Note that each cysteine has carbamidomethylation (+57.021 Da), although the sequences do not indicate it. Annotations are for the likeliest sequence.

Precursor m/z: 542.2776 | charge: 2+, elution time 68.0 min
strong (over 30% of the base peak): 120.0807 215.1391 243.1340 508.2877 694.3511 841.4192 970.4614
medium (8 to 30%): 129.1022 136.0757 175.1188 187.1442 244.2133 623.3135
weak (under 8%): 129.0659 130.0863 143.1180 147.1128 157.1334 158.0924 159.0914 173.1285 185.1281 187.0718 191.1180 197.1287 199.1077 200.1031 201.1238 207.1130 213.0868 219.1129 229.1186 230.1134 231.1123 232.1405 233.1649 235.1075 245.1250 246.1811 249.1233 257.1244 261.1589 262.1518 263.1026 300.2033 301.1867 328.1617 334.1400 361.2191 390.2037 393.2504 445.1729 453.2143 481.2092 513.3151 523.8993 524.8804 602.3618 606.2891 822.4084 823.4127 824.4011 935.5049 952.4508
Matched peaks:
- 175.1188: y1 +R
- 262.1518: y2 +S
- 361.2191: y3 +V
- 508.2877: y4 +F
- 623.3135: y5 +D
- 694.3511: y6 +A
- 841.4192: y7 +F
- 970.4614: y8 +E
- 243.1340: b2 +IE
- 390.2037: b3 +F
- 822.4084: b7
- 158.0924: y1-NH3
- 245.1250: y2-NH3
- 606.2891: y5-NH3
- 823.4127: y7-H2O
- 824.4011: y7-NH3
- 952.4508: y8-H2O
- 215.1391: a2
- 187.0718: int(AD)
- 191.1180: int(FA-CO)
- 219.1129: int(FA)
- 235.1075: int(DF-CO)
- 263.1026: int(DF)
- 334.1400: int(FAD)
- 481.2092: int(FADF)
- 120.0807: Imm-F
Top hit: IEFADFVSR (99%)
Elemental formula: C50H74N12O15; Precursor mass error: +0.9 ppm; Matched intensity: 76%; Backbone bonds with an ion: 8 of 8; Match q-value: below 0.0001; Taxon: Entamoeba histolytica; Measured neutral mass: 1082.541 Da; Residues the ladder does not order: none

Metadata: Sample origin: Entamoeba histolytica HM-1:IMSS. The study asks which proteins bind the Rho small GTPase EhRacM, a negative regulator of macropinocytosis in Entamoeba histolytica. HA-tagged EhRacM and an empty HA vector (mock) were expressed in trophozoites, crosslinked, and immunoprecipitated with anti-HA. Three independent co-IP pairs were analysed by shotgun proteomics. Sample conditions: strain: HM-1:IMSS; material: trophozoites; genotype: HA-EhRacM overexpression; treatment: DSP crosslinking; medium: BIS medium; extract: anti-HA co-immunoprecipitation eluate. Protease: trypsin. Spectrometer: Orbitrap Fusion Lumos.